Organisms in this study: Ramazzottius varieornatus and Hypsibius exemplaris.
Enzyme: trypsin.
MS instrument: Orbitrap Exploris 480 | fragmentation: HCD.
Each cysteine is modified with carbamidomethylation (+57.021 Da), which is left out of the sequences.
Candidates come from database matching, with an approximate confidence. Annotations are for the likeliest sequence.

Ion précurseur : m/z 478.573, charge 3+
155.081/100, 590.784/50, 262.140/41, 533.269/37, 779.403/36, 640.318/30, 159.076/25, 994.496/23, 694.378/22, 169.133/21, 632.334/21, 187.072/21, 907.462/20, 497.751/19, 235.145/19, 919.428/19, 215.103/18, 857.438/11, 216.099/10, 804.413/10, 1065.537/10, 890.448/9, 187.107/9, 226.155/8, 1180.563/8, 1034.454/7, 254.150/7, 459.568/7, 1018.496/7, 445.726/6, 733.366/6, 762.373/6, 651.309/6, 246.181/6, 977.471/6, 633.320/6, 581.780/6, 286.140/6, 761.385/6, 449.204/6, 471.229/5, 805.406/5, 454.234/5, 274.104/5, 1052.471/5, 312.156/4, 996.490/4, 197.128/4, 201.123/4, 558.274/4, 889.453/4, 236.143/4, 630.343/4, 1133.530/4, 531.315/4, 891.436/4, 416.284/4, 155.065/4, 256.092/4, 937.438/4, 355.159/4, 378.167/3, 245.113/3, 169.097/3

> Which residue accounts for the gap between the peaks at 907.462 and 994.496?
Gap: 87.034 | Match: serine (S) | Residue mass: 87.032

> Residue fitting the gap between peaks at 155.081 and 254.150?
A difference of 99.069 is observed; it matches valine (V), residue mass 99.068.

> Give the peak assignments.
y2 +DK	262.140
y4 +RD	533.269
y5 +V	632.334
y6 +F	779.403
y7 +Q	907.462
y7²⁺	454.234
y8 +S	994.496
y8²⁺	497.751
y9 +A	1065.537
y10 +D	1180.563
y10²⁺	590.784
y11²⁺ +V	640.318
y12³⁺ +P	459.568
b2 +GP	155.081
b3 +V	254.150
y2-NH3	245.113
y6-NH3	762.373
y7-H2O	889.453
y7-NH3²⁺	445.726
y8-NH3	977.471
y10-H2O²⁺	581.780
a3	226.155
internal AS	159.076
internal PV-CO	169.133
internal DA	187.072
internal VD-CO	187.107
internal PV	197.128
internal VD	215.103
internal SQ	216.099
internal DAS-H2O	256.092
internal DAS	274.104
internal VDA	286.140
internal PVD	312.156

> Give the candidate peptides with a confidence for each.
GPVDASQFVRDDK
Conf.: confident